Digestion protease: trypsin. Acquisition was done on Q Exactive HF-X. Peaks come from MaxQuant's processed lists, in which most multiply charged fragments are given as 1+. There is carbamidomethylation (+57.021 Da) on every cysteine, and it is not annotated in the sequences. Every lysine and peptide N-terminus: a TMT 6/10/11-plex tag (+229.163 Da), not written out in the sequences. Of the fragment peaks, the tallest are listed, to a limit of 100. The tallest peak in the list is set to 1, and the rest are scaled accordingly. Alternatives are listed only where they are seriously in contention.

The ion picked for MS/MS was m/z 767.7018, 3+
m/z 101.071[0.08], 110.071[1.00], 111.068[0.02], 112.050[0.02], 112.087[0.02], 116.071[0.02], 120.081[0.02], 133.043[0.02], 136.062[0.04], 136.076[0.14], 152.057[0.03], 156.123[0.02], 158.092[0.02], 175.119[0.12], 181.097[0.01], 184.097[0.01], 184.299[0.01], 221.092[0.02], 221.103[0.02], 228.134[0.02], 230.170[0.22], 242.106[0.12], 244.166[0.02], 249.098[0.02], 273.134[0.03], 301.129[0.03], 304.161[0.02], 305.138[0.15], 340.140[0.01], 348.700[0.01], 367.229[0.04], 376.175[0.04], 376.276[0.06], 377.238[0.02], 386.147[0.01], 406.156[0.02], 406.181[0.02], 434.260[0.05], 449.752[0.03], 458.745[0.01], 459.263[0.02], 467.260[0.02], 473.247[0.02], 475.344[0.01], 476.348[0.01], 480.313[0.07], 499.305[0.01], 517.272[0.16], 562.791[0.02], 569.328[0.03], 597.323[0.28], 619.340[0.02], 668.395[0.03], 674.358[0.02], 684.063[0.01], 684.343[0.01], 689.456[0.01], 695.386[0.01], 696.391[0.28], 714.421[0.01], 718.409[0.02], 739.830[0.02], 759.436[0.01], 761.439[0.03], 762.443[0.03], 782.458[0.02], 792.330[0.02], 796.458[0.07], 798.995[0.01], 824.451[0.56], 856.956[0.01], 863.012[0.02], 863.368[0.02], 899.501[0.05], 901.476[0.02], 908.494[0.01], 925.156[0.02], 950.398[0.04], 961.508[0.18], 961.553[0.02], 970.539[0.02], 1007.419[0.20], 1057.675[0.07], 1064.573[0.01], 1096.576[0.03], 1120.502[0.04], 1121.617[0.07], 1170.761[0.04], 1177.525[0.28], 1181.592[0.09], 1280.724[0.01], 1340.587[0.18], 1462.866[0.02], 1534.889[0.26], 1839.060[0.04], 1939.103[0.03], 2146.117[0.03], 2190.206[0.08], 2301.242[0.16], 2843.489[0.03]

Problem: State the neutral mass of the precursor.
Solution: Take the m/z, subtract 1.00728, multiply what remains by 3, and you get 2300.084 Da.

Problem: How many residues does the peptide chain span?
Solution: A total of 18 residues.

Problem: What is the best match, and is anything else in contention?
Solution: {"FGYVQHYGLGSACDNVER": 0.99}

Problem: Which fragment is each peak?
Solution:
ion	m/z
immonium Q	101.071
immonium H	110.071
immonium R-NH3	112.087
immonium F	120.081
immonium C(cam)	133.043
immonium Y	136.076
y1-NH3	158.092
y1	175.119
GY internal	221.092
VQ internal	228.134
tag ion	230.170
HY-CO internal	273.134
HY internal	301.129
y2	304.161
b1	377.238
b2	434.260
y4	517.272
b7 2+	562.791
a3	569.328
b3	597.323
a4	668.395
b4	696.391
y6	792.330
a5	796.458
b5	824.451
y7	863.368
y8	950.398
b6	961.508
y9	1007.419
y10	1120.502
y11	1177.525
b8	1181.592
y12	1340.587

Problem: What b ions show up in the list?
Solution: b1, b2, b3, b4, b5, b6, b7 and b8.

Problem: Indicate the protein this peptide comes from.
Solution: Mitochondrial ribosome-associated GTPase 1 (MTG1, Q9BT17), residues 250 to 267.